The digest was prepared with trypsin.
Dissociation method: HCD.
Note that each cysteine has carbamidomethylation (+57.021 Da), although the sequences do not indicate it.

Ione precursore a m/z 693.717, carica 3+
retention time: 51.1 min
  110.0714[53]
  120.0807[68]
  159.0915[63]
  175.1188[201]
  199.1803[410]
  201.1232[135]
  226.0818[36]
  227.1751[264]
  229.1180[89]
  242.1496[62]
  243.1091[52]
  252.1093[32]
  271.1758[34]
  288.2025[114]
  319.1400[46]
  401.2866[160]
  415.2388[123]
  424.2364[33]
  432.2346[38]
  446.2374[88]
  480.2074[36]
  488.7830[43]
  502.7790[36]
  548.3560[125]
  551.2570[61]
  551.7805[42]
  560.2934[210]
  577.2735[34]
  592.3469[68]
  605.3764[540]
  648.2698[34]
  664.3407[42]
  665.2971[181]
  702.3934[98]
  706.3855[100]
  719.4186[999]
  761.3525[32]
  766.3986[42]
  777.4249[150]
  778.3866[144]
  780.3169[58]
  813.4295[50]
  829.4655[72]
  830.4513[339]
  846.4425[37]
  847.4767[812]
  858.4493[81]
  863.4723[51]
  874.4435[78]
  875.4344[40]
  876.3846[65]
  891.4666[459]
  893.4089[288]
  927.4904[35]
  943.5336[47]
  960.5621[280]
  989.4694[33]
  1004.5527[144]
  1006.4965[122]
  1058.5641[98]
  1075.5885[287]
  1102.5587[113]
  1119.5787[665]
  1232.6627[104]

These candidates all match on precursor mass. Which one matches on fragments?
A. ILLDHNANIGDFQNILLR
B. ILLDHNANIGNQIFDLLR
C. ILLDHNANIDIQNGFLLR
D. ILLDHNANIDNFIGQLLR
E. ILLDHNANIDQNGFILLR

The answer is ILLDHNANIDIQNGFLLR, option C. Matching b and y ions: 12 for A, 12 for B, 21 for C, 15 for D and 15 for E.

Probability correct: 99%
Identified fragments: 110.0714 = imm(H), 120.0807 = imm(F), 175.1188 = y1+, 199.1803 = a2+, 201.1232 = internal-LD-CO, 227.1751 = b2+, 229.1180 = internal-LD, 242.1496 = internal-IQ, 243.1091 = internal-QN, 252.1093 = internal-HN, 271.1758 = y2-NH3+, 288.2025 = y2+, 319.1400 = internal-NGF, 401.2866 = y3+, 446.2374 = b8++, 502.7790 = b9++, 548.3560 = y4+, 551.7805 = b10-NH3++, 560.2934 = b10++, 592.3469 = b5+, 605.3764 = y5+, 702.3934 = y6-NH3+, 706.3855 = b6+, 719.4186 = y6+, 766.3986 = b14++, 777.4249 = b7+, 830.4513 = y7-NH3+, 847.4767 = y7+, 863.4723 = a8+, 874.4435 = b8-NH3+, 891.4666 = b8+, 943.5336 = y8-NH3+, 960.5621 = y8+, 1004.5527 = b9+, 1058.5641 = y9-NH3+, 1075.5885 = y9+, 1102.5587 = b10-NH3+, 1119.5787 = b10+, 1232.6627 = b11+